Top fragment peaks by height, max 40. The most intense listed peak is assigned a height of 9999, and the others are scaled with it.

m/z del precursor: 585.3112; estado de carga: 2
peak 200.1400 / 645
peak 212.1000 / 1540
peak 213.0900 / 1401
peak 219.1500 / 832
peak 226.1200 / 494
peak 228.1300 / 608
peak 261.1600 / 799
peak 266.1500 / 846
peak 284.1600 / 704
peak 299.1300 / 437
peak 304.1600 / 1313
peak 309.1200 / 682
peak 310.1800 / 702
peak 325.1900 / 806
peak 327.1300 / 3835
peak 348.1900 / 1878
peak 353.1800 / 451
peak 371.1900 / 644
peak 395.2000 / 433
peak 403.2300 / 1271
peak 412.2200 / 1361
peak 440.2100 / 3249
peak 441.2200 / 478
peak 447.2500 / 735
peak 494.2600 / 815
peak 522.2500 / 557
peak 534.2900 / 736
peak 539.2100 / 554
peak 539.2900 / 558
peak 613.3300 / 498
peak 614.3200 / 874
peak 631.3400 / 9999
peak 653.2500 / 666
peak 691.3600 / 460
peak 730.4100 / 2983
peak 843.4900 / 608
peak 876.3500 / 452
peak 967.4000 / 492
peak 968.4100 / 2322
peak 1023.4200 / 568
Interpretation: DPNLVPSVSNK
Reliability: 99%
Calculated mass: 1168.6088 Da | Backbone bonds with an ion: 8 of 10 | Protein: Cytochrome c oxidase subunit 5B, mitochondrial (Cox5b, P12075) | Residues: 76-86 | Precursor neutral mass: 1168.608 Da | Cleavage: one end was not made by the enzyme
Peak identities: 261.1600 y2; 348.1900 y3; 447.2500 y4; 534.2900 y5; 631.3400 y6; 730.4100 y7; 843.4900 y8; 213.0900 b2; 327.1300 b3; 440.2100 b4; 539.2900 b5; 613.3300 y6-H2O; 614.3200 y6-NH3; 309.1200 b3-H2O; 522.2500 b5-NH3; 299.1300 a3; 412.2200 a4; 266.1500 internal VPS-H2O; 284.1600 internal VPS; 325.1900 internal PNL; 371.1900 internal PSVS

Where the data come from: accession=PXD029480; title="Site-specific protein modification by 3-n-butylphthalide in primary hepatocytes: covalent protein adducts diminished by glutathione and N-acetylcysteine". The sample derives from Rattus norvegicus. Enzyme used for proteolysis: trypsin. Measured on Q Exactive HF-X.